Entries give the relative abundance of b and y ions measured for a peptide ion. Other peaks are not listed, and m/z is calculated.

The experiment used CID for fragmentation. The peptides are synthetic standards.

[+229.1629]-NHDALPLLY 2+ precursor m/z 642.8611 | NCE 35
295.165 4 y2
334.172 2 b4^2
390.714 10 b5^2
439.240 16 b6^2
495.782 100 b7^2
505.302 40 y4
552.324 95 b8^2
596.299 2 b3
618.386 3 y5
667.336 4 b4
780.420 71 b5
990.557 5 b7

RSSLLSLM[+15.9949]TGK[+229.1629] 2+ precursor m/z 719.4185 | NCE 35
331.172 23 b3
376.276 53 y1
379.232 3 b7^2
433.297 47 y2
441.252 1 y6^2
444.257 9 b4
452.750 2 b8^2
497.794 3 y7^2
503.273 16 b9^2
531.784 50 b10^2
534.345 67 y3
554.336 6 y8^2
557.341 7 b5
641.368 22 y10^2
644.373 99 b6
681.380 100 y4
757.457 74 b7
794.464 86 y5
881.496 11 y6
904.492 55 b8
994.580 1 y7
1005.540 26 b9
1062.561 19 b10
1107.665 1 y8
1281.729 69 y10

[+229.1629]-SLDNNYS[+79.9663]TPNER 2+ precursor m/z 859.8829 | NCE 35
304.162 3 y2
317.202 6 b1
418.204 2 y3
430.286 6 b2
473.687 3 y7^2
515.257 60 y4
545.313 100 b3
616.305 66 y5
645.243 2 y10^2
659.356 10 b4
701.785 2 y11^2
773.399 14 b5
783.303 12 y6
936.462 14 b6
946.367 5 y7
1060.410 3 y8
1174.453 25 y9
1204.508 2 b8
1289.479 2 y10
1402.563 1 y11
1415.604 1 b10
1544.647 4 b11

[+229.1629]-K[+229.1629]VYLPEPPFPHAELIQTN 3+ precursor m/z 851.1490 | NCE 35
343.752 9 b2^2
362.167 2 y3
425.284 19 b3^2
481.826 42 b4^2
530.352 5 b5^2
585.301 2 y10^2
587.428 5 b1
588.335 16 y5
594.873 100 b6^2
643.400 16 b7^2
682.354 12 y12^2
686.497 9 b2
691.926 5 b8^2
765.460 58 b9^2
788.415 2 y7
795.402 12 y14^2
882.516 12 b11^2
918.035 19 b12^2
962.644 21 b4
982.556 28 b13^2
1022.527 12 y9
1039.098 42 b14^2
1095.640 84 b15^2
1159.669 26 b16^2
1188.739 33 b6
1210.193 5 b17^2
1266.648 2 y11
1363.700 16 y12
1529.913 2 b9
1589.796 5 y14

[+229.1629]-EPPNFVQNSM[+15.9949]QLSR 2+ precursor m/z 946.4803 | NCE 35
359.213 30 b1
456.266 3 b2
503.294 2 y4
613.303 1 y10^2
667.361 3 b4
718.851 3 y12^2
737.361 4 y6
767.378 100 y13^2
814.430 8 b5
851.404 3 y7
913.498 21 b6
979.463 4 y8
1041.557 5 b7
1078.531 3 y9
1155.600 2 b8
1225.599 2 y10
1242.632 1 b9
1339.642 1 y11
1436.695 3 y12
1517.726 1 b11
1533.748 38 y13

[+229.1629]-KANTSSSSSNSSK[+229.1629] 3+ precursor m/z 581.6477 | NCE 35
358.265 6 b1
366.216 9 b5^2
376.276 44 y1
409.732 12 b6^2
419.727 6 y6^2
429.302 6 b2
453.248 18 b7^2
463.308 85 y2
496.764 29 b8^2
506.759 6 y8^2
540.280 38 b9^2
543.345 24 b3
550.340 100 y3
597.302 21 b10^2
600.799 3 y10^2
640.818 59 b11^2
644.393 6 b4
657.820 9 y11^2
664.383 47 y4
684.334 24 b12^2
693.339 3 y12^2
731.425 18 b5
751.415 32 y5
818.457 12 b6
838.447 18 y6
905.489 15 b7
925.479 6 y7
992.521 6 b8
1012.511 6 y8